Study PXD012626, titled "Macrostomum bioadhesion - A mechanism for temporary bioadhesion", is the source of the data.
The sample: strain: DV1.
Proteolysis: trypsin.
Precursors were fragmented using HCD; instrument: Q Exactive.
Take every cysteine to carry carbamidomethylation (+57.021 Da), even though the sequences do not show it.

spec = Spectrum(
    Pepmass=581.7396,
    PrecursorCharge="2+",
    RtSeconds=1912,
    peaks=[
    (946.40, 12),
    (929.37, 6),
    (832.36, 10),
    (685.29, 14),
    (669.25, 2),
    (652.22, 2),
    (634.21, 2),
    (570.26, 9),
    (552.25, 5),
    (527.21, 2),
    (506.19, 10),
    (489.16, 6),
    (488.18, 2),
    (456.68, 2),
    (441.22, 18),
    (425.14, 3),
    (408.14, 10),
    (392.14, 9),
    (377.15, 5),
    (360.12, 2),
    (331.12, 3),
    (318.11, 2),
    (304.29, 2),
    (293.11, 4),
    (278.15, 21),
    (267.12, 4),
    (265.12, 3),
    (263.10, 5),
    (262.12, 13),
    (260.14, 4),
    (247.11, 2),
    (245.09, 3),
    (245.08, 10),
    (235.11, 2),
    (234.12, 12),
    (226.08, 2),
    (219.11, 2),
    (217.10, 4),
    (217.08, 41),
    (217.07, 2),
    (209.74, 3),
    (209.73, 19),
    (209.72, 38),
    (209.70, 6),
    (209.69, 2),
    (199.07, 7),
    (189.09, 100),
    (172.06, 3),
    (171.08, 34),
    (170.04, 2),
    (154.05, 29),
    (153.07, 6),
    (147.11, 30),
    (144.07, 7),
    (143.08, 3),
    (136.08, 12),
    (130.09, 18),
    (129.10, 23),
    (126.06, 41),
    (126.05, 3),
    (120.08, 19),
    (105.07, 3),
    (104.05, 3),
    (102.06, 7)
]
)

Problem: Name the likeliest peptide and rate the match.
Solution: SENFDEYMK
Posterior probability: 0.99

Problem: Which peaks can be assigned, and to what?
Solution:
102.06: imm E
104.05: imm M
120.08: imm F
129.10: y1-H2O
130.09: y1-NH3
136.08: imm Y
147.11: y1
189.09: a2
199.07: b2-H2O
217.08: b2
234.12: internal NF-CO
235.11: internal FD-CO
245.08: internal DE
260.14: y2-H2O
262.12: internal NF
263.10: internal FD
265.12: internal EY-CO
278.15: y2
293.11: internal EY
331.12: b3
377.15: internal NFD
392.14: internal FDE
408.14: internal DEY
441.22: y3
506.19: internal ENFD
552.25: y4-H2O
570.26: y4
685.29: y5
832.36: y6
929.37: y7-NH3
946.40: y7

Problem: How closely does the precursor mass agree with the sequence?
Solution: theoretical_mz=581.7397; error=-0.2 ppm.

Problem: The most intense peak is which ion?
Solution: The identity of the m/z 189.09 peak is a2: the first 2 residues (SE), charge 1+, minus CO.